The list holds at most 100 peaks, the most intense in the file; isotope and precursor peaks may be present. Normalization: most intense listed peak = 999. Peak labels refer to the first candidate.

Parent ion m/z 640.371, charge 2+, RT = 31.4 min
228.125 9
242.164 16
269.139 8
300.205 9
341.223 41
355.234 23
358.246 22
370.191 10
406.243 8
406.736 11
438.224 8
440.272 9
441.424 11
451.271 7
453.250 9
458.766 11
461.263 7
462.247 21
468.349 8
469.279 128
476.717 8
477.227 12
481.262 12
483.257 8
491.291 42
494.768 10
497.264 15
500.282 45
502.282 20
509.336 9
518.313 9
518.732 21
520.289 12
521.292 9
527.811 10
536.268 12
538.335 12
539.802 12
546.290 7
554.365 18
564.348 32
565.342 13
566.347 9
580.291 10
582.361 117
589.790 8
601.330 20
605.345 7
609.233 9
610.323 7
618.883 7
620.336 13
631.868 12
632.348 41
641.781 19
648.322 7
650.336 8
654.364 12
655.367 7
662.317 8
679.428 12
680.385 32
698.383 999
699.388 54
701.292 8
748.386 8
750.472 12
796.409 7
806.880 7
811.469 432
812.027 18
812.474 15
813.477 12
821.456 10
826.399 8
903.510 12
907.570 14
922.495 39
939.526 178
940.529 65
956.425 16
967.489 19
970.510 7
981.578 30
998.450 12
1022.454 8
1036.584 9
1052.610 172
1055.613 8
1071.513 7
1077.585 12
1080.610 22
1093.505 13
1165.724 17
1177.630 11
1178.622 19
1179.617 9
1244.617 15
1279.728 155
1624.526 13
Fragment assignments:
mz,ion
500.282,y4
601.330,y5
698.383,y6
811.469,y7
939.526,y8
1052.610,y9
469.279,b4
582.361,b5
483.257,y4-NH3
922.495,y8-NH3
461.263,y8-H2O++
451.271,b4-H2O
564.348,b5-H2O
554.365,a5
355.234,internal LQL
699.388,y6 isotope
812.474,y7 isotope
813.477,y7 2nd isotope
940.529,y8 isotope
Candidates:
1. INLQLPTPEVR (99%)
Modifications: none; Backbone bonds with an ion: 6 of 10; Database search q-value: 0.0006

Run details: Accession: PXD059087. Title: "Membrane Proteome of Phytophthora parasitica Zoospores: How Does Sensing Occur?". Species sampled: Phytophthora nicotianae. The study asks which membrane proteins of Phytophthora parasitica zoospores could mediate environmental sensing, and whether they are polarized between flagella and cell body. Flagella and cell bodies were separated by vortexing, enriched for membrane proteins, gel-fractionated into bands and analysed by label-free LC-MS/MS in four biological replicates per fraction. Conditions of this sample: material: zoospore cell body membrane fraction; time: zoospore stage; medium: V8 liquid medium, then 2% water agar for 7 days, zoospores released in water; extract: membrane-enriched (Mem-PER), SDS-PAGE gel band in-gel tryptic digest. Cleavage enzyme: trypsin. The experiment used timsTOF Pro as its mass spectrometer.